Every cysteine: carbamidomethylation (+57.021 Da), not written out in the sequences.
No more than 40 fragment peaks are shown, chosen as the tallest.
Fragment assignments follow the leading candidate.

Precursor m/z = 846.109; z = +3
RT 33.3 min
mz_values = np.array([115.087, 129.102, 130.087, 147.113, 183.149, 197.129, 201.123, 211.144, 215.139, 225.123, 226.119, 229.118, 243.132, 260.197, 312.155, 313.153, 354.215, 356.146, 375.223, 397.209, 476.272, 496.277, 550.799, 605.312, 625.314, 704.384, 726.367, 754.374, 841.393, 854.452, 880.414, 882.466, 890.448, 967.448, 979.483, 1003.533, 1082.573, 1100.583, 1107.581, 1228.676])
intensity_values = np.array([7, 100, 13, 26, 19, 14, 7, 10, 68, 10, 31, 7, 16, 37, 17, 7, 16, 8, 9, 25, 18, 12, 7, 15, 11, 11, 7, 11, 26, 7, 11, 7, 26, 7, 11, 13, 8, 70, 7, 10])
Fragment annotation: y1 +K = 147.11 | y2 +L = 260.20 | y3 +D = 375.22 | y4 +T = 476.27 | y5 +E = 605.31 | y6 +V = 704.38 | y8 +GE = 890.45 | y9 +L = 1003.53 | y10 +P = 1100.58 | y10(2+) = 550.80 | y11 +K = 1228.68 | b2 +EI = 243.13 | y1-18 = 129.10 | y1-17 = 130.09 | y10-18 = 1082.57 | b2-18 = 225.12 | b3-18 = 312.16 | a2 = 215.14 | int. PL-28 = 183.15 | int. IS = 201.12 | int. PL = 211.14 | int. PQ = 226.12 | int. EV = 229.12 | int. SPQ = 313.15 | int. PQK = 354.22 | int. PEE = 356.15 | int. PLGE = 397.21 | int. PLGEV = 496.28
Best candidate: EISPQKNGPEEVKPLGEVETDLK (0.99)
Modified residues: none; Formula: C110H182N28O40; Bond coverage: 11 of 22; Order not shown by the fragments: E1-I2, S3-V12, G16-E17

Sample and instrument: Conditions of this sample: run type: standard. For these spectra the fragmentation method was HCD. No biological sample was used; the peptides were synthesised.